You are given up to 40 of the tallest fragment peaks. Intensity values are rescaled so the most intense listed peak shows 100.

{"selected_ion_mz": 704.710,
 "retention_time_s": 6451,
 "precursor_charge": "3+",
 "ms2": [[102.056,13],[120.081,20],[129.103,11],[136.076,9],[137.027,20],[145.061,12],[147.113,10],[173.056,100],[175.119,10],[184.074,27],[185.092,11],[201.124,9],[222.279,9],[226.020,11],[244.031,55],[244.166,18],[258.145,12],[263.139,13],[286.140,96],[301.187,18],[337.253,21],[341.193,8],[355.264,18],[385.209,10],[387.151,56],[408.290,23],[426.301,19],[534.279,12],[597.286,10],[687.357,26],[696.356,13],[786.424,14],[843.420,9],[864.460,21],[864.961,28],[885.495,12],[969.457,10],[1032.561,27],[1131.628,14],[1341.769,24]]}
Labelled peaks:
147.113	y1
341.193	y3
687.357	y7
786.424	y8
885.495	y9
1032.561	y10
1131.628	y11
1341.769	y13
864.460	y17²⁺
173.056	b1
286.140	b2
385.209	b3
129.103	y1-H2O
145.061	a1
258.145	a2
185.092	int. PS
387.151	int. PSSD
597.286	int. PSSDPI
102.056	E immonium
120.081	F immonium
864.961	y17²⁺ M+1
Match: (+43.01)-ELVPSSDPIVFVVGAFAHGK, 99%
Formula: C98H150N24O28 | Monoisotopic mass: 2111.1051 Da | Backbone bonds with an ion: 11 of 19 | Taxon: Homo sapiens | Observed mass: 2111.108 Da

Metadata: Sample from Homo sapiens. Sample conditions: material: bladder tissue; method: LC-MS/MS, Q Exactive HF. Digestion enzyme: trypsin. Fragmented using HCD.